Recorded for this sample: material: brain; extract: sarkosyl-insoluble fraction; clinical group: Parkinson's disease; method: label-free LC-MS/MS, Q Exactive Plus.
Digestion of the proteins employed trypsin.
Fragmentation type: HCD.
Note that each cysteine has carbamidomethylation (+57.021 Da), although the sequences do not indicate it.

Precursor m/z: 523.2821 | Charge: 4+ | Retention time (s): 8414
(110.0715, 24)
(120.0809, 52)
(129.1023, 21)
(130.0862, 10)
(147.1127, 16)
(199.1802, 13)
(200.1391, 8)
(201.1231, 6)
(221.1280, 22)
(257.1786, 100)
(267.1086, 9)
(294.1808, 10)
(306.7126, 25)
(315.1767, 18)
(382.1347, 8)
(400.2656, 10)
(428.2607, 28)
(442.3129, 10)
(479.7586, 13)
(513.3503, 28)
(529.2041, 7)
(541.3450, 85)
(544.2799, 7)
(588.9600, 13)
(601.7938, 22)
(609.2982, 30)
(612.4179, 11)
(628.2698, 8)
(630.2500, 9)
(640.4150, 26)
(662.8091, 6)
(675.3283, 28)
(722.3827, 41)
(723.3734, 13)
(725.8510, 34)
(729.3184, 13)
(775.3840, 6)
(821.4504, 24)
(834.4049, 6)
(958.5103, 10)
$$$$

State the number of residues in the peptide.
Its length is 18 residues.

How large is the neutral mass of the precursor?
M = (m/z − 1.00728) × 4 = 2089.099 Da.

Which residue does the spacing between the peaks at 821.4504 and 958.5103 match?
The gap comes to 137.0599. The residue that fits is histidine (H), residue mass 137.0589.

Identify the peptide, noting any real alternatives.
ASRLIVTFDEHVISNNFK
Chance of being right: 99%

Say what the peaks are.
110.0715,imm. H
120.0809,imm. F
129.1023,y(1)-H2O
130.0862,y(1)-NH3
147.1127,y(1)
201.1231,VT internal
267.1086,EH internal
294.1808,y(2)
315.1767,b(3)
382.1347,DEH internal
400.2656,a(4)
428.2607,b(4)
479.7586,y(8)^2
513.3503,a(5)
529.2041,FDEH internal
541.3450,b(5)
544.2799,y(9)^2
601.7938,y(10)^2
609.2982,y(5)
612.4179,a(6)
640.4150,b(6)
675.3283,y(11)^2
722.3827,y(6)
725.8510,y(12)^2
775.3840,y(13)^2
821.4504,y(7)
958.5103,y(8)